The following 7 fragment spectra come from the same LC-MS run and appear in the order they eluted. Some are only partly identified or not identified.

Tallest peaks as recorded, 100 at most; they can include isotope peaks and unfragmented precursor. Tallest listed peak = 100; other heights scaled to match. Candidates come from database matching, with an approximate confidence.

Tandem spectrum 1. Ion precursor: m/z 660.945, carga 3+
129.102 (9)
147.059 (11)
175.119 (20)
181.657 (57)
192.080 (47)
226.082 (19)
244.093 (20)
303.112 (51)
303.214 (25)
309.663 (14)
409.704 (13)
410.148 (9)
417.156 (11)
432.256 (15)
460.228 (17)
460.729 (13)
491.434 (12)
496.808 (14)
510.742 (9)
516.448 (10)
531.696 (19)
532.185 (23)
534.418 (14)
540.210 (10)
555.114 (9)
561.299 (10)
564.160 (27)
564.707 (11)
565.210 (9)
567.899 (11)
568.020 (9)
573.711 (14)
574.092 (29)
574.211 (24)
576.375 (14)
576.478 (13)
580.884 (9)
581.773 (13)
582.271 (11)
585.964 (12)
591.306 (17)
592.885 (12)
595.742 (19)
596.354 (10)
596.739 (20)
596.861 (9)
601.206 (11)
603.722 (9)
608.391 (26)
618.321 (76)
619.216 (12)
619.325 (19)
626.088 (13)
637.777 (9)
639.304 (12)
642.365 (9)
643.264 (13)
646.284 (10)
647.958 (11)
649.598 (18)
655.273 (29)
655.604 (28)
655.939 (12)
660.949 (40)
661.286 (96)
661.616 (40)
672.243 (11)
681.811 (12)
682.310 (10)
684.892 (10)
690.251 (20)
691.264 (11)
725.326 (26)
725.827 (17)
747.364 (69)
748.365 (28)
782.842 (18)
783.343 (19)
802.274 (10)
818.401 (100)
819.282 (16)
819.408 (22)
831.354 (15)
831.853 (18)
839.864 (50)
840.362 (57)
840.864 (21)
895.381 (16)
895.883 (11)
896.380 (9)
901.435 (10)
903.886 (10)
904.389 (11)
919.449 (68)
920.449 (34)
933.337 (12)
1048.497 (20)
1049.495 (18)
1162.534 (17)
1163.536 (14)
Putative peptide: [Carbamyl]-MQNDSAENETAEGEEKR - more likely than not
Labelled peaks: y7+ 818.401, y5+ 618.321, y6+ 747.364, y8+ 919.449, y15++ M+1 840.362, b2+ 303.112, y15++ 839.864, prec+++ 660.949, y8+ M+1 920.449, prec-NH3+++ 655.273, y6+ M+1 748.365, prec-NH3+++ M+1 655.604, y13++ 725.326, y2+ 303.214, b4+ 532.185, y7+ M+1 819.408, y15++ M+2 840.864, y1+ 175.119, y9+ 1048.497, b6+ 690.251, int(EN) 244.093, int(EN-H2O) 226.082, y5+ M+1 619.325, y14++ M+1 783.343, y15-NH3++ M+1 831.853, y14++ 782.842, y9+ M+1 1049.495, y8++ 460.228, y10+ 1162.534, y13++ M+1 725.827, y16-NH3++ 895.381, y3+ 432.256, y15-NH3++ 831.354, y5++ 309.663, y10+ M+1 1163.536, y10++ 581.773, y8++ M+1 460.729, y7++ 409.704, y12++ 681.811, b5+ 619.216, b8+ 933.337, prec-NH3+++ M+2 655.939, b3+ 417.156, a1+ 147.059, b6-H2O+ 672.243, y10++ M+1 582.271, y16-NH3++ M+1 895.883, b5-H2O+ 601.206, y16++ M+1 904.389, y12++ M+1 682.310, b7-NH3+ 802.274, y8-H2O+ 901.435, y4+ 561.299, y16++ 903.886, y11-NH3++ 637.777, y16-NH3++ M+2 896.380

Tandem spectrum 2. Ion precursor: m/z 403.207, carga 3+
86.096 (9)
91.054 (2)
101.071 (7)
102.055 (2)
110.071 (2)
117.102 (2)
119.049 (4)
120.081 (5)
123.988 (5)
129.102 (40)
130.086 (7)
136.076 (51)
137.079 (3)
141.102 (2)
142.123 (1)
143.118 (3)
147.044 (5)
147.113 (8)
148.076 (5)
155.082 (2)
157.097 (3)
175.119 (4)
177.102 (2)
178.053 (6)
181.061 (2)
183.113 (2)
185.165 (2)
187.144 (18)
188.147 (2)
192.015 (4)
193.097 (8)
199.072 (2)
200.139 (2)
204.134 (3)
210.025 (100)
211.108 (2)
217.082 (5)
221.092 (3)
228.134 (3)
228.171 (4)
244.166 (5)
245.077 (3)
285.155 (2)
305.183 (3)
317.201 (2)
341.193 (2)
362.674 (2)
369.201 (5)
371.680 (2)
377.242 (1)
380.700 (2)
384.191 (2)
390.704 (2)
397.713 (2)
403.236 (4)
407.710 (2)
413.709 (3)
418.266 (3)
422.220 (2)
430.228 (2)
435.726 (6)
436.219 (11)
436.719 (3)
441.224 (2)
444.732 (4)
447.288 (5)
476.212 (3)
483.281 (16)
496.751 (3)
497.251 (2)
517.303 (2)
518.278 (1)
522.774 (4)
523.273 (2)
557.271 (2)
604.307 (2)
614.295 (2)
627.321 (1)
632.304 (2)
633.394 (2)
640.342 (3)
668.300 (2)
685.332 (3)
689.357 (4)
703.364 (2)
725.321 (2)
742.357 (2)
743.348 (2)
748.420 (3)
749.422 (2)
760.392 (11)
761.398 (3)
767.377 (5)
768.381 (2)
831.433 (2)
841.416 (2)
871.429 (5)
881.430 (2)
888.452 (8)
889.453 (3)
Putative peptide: YGVQAD[Carbamidomethyl]RVDK - more likely than not
Labelled peaks: immonium Y 136.076, y1-H2O+ 129.102, y6+ 760.392, y7-NH3++ 436.219, y1+ 147.113, a2+ 193.097, y7+ 888.452, y1-NH3+ 130.086, immonium Q 101.071, y7-H2O++ 435.726, y7-NH3+ 871.429, y9++ 522.774, y7++ 444.732, y5+ 689.357, b2+ 221.092, y7-NH3++ M+1 436.719, immonium Y M+1 137.079, y7+ M+1 889.453, y6+ M+1 761.398, int(GVQ) 285.155, y9++ M+1 523.273, y6++ 380.700, y4+ 517.303, prec++ 604.307

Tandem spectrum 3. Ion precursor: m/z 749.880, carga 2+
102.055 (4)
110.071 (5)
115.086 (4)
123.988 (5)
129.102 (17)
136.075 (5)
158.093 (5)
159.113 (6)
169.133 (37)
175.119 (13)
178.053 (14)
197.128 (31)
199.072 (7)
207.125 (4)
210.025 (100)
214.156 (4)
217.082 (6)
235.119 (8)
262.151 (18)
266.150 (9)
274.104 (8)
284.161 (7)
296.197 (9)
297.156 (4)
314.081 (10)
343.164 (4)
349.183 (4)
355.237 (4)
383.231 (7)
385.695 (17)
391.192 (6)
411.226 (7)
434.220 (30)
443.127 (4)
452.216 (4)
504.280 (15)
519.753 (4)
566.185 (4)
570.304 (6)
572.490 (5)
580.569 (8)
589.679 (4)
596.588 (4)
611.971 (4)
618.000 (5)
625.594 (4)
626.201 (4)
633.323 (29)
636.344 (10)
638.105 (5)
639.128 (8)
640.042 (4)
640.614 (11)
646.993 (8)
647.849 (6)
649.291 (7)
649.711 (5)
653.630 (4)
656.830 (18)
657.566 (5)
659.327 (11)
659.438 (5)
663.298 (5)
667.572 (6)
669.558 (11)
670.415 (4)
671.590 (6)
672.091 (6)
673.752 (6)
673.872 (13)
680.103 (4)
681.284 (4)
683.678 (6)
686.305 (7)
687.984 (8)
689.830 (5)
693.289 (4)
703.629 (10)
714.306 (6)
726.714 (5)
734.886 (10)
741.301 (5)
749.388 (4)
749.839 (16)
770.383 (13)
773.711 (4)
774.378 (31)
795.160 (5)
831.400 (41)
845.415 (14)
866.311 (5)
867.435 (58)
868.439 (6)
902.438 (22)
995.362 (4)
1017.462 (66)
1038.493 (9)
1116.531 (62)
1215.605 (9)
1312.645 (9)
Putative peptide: VSPVVDAPAQE[Carbamidomethyl]SSR - more likely than not / VSPVVD[Carbamidomethyl]APAQESSR - less likely
The site of the modification is ambiguous.
Labelled peaks (first sequence): y9+ 1017.462, y10+ 1116.531, y7+ 831.400, y8+ 902.438, y12++ 656.830, y2+ 262.151, y1+ 175.119, int(PVV) 296.197, b3-H2O+ 266.150, y12+ 1312.645, y11+ 1215.605, b3+ 284.161, int(PVVD) 411.226, b4+ 383.231, a2+ 159.113, y5+ 663.298, y1-NH3+ 158.093, y3+ 349.183, int(PAQ) 297.156, a4+ 355.237

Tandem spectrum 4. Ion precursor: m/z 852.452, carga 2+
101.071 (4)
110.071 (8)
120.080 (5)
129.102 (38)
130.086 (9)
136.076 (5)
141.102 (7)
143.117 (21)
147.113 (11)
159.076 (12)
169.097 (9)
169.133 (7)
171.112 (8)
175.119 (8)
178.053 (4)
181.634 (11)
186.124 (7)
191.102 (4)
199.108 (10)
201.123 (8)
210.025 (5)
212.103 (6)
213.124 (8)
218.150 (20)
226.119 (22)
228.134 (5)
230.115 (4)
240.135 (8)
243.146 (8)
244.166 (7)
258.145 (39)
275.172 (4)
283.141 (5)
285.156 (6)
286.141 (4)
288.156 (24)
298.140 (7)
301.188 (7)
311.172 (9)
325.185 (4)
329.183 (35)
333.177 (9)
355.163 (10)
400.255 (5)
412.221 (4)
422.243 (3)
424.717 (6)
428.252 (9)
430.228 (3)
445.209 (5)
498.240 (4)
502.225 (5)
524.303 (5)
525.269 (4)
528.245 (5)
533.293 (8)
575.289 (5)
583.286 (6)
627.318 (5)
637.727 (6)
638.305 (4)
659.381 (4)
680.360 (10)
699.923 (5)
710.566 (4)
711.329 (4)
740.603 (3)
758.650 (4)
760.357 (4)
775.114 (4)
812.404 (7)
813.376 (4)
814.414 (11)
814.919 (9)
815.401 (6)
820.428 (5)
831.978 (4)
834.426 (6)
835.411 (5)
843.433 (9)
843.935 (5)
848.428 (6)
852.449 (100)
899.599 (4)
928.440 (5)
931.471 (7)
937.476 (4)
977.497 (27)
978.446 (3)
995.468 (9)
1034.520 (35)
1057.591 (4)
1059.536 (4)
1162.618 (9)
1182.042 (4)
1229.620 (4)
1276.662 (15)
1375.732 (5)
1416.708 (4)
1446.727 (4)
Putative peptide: TGVAVNKPAE[Carbamidomethyl]FTVDAK - more likely than not / TGVAVNK[Carbamidomethyl]PAEFTVDAK - less likely
The site of the modification is ambiguous.
Labelled peaks (first sequence): prec++ 852.449, b3+ 258.145, y1-H2O+ 129.102, y9+ 1034.520, b4+ 329.183, y2+ 218.150, y11+ 1276.662, b2+ 159.076, y1+ 147.113, y6+ 680.360, int(PAE[Carbamidomethyl]) 355.163, b5+ 428.252, y10+ 1162.618, y1-NH3+ 130.086, y3+ 333.177, prec-H2O++ 843.433, b4-H2O+ 311.172, y5+ 533.293, b3-H2O+ 240.135, y2-NH3+ 201.123, a4+ 301.188, int(AVN) 285.156, y7-H2O+ 848.428, prec-H2O++ M+1 843.935, y12+ 1375.732, a5+ 400.255, int(GVA) 228.134, immonium F 120.080, y8+ 937.476, b6-NH3+ 525.269, int(VDA) 286.141

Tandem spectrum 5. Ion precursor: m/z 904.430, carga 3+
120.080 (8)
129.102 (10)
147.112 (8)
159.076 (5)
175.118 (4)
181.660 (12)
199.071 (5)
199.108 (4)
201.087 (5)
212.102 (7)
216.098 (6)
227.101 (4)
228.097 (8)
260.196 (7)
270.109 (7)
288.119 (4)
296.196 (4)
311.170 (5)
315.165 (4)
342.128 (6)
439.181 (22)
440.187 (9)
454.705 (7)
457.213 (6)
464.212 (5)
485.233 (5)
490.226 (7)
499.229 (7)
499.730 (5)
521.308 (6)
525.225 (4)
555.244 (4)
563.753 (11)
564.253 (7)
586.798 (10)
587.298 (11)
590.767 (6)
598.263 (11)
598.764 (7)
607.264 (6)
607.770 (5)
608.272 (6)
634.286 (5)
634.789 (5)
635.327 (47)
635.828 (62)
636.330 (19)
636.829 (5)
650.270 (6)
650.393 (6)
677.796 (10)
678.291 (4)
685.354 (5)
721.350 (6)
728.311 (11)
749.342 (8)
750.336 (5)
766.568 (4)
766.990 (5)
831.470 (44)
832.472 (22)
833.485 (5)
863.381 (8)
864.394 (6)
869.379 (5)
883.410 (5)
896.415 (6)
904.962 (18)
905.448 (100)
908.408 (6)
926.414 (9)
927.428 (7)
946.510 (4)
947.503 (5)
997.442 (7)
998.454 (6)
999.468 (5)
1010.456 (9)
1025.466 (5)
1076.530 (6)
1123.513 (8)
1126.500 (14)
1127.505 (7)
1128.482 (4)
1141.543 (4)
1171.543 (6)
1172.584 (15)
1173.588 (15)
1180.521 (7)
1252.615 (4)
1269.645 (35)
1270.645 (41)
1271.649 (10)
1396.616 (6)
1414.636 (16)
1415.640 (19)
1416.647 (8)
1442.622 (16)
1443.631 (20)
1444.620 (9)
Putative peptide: AGDGRPC[Propionamide]PTAESASAPPEDPNVNFLK - more likely than not
Labelled peaks: y11++ M+1 635.828, y11++ 635.327, y7+ 831.470, y11+ M+1 1270.645, y11+ 1269.645, y7+ M+1 832.472, int(PPED) 439.181, b15+ M+1 1443.631, y11++ M+2 636.330, a15+ M+1 1415.640, b15+ 1442.622, a15+ 1414.636, y10+ M+1 1173.588, y10+ 1172.584, b11+ 1126.500, y10++ M+1 587.298, b11++ 563.753, b12-H2O++ 598.263, b7+ 728.311, b14-NH3++ 677.796, y11+ M+2 1271.649, y10++ 586.798, y1-H2O+ 129.102, b9+ 926.414, int(PPED) M+1 440.187, immonium F 120.080, a15+ M+2 1416.647, y1+ 147.112, b11+ M+1 1127.505, b9-H2O++ 454.705, b10+ 997.442, b11++ M+1 564.253, int(AES-H2O) 270.109, b12-H2O++ M+1 598.764, b10-H2O++ 490.226, y2+ 260.196, b10++ 499.229, b10+ M+1 998.454, int(PED) 342.128, b12++ M+2 608.272, a3+ 216.098, y4+ 521.308, b5+ 457.213, b12++ 607.264, b9-H2O+ 908.408, y11++ M+3 636.829, int(PNV) 311.170, b12++ M+1 607.770, b10++ M+1 499.730, b11-NH3++ 555.244, y8+ 946.510, int(AES) 288.119, y11-NH3+ 1252.615

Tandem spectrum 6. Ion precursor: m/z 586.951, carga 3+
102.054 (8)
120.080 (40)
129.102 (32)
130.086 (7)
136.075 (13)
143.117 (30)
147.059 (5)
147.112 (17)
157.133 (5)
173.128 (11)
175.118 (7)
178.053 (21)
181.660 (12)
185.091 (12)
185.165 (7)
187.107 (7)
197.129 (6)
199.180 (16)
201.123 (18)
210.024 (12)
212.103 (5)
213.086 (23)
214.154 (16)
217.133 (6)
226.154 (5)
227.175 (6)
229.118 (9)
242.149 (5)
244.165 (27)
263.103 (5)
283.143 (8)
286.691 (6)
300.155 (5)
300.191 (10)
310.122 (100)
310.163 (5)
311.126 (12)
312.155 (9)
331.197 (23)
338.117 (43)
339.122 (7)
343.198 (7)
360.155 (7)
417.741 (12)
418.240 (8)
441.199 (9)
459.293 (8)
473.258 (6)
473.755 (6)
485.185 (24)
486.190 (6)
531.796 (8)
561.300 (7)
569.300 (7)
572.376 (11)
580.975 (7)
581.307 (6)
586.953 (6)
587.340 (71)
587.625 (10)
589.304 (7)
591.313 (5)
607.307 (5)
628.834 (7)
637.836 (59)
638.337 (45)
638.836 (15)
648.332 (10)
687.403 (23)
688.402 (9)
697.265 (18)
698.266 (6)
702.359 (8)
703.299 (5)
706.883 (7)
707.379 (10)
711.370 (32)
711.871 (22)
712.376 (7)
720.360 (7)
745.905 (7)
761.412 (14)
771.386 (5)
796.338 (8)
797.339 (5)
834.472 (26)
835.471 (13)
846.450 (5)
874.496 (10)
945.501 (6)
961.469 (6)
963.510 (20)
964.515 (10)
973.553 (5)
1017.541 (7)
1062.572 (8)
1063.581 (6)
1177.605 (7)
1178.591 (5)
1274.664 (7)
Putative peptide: [Carbamyl]-MYFPDVEFDIKSPK - highly likely
Modifications: carbamylation on the N-terminus
Labelled peaks: a2+ 310.122, y11++ 637.836, y11++ M+1 638.337, b2+ 338.117, immonium F 120.080, y12++ 711.370, y1-H2O+ 129.102, y2+ 244.165, y7+ 834.472, b3+ 485.185, y3+ 331.197, int(PD) 213.086, y6+ 687.403, y12++ M+1 711.871, y8+ 963.510, int(VE-CO) 201.123, b5+ 697.265, y1+ 147.112, y11++ M+2 638.836, immonium Y 136.075, y7+ M+1 835.471, a2+ M+1 311.126, y7++ 417.741, int(SP) 185.091, y5+ 572.376, y8+ M+1 964.515, int(VE) 229.118, y6+ M+1 688.402, int(PDVE) 441.199, int(PDV) 312.155, y7++ M+1 418.240, y9+ 1062.572, y9++ 531.796, b6+ 796.338, immonium E 102.054, y4+ 459.293, y12-H2O++ 702.359, b2+ M+1 339.122, int(FPD) 360.155, y11-H2O++ 628.834, y1-NH3+ 130.086, y10+ 1177.605, y10++ 589.304, y12++ M+2 712.376, y11+ 1274.664, prec+++ 586.953, y9+ M+1 1063.581, b3+ M+1 486.190, y5++ 286.691, y8-H2O++ 473.258, b5+ M+1 698.266, y8-H2O+ 945.501, b6+ M+1 797.339, a1+ 147.059, int(FD) 263.103, y2-H2O+ 226.154

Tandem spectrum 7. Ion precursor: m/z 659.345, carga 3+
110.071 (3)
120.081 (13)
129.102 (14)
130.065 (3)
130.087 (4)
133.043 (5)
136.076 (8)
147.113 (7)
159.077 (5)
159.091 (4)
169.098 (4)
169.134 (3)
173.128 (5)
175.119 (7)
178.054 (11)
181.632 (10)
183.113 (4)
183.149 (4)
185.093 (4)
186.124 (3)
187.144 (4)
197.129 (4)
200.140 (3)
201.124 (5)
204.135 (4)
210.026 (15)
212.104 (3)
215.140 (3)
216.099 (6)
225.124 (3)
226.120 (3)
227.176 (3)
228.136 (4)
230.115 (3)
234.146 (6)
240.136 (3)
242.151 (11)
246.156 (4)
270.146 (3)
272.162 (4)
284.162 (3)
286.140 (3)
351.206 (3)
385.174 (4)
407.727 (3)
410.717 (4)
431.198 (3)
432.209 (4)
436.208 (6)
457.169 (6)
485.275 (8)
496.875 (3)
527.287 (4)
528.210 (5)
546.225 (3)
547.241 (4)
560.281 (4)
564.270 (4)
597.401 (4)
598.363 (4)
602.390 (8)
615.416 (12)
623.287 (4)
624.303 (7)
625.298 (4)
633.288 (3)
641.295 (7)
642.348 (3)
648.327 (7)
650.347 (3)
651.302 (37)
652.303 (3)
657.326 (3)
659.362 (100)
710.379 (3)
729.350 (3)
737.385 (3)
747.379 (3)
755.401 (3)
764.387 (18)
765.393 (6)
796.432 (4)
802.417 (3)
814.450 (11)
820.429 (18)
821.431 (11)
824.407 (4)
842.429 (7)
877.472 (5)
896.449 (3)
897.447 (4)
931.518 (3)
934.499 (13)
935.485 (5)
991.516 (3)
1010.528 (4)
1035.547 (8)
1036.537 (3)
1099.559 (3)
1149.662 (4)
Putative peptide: LQVE[Carbamidomethyl]LDSVTGLLSQSDSK - more likely than not / LQVELD[Carbamidomethyl]SVTGLLSQSDSK - less likely
The site of the modification is ambiguous.
Labelled peaks (first sequence): y6+ 651.302, y7+ 764.387, y1-H2O+ 129.102, y9+ 934.499, b2+ 242.151, y10+ 1035.547, y1+ 147.113, b7+ 842.429, y2+ 234.146, y4+ 436.208, y7+ M+1 765.393, y8+ 877.472, y5+ 564.270, b7-H2O+ 824.407, y5-NH3+ 547.241, int(TGL) 272.162, b4+ 527.287, y1-NH3+ 130.087, b6+ 755.401, b6-H2O+ 737.385, b2-NH3+ 225.124, b10+ 1099.559, y6-H2O+ 633.288, y6+ M+1 652.303

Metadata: Species of origin: Mus musculus. Sample conditions: material: keratinocytes; genotype: Cre-inducible TurboID-MAP3K1 transgenic. Cleavage enzyme: trypsin. Run on Orbitrap Eclipse, fragmented with HCD.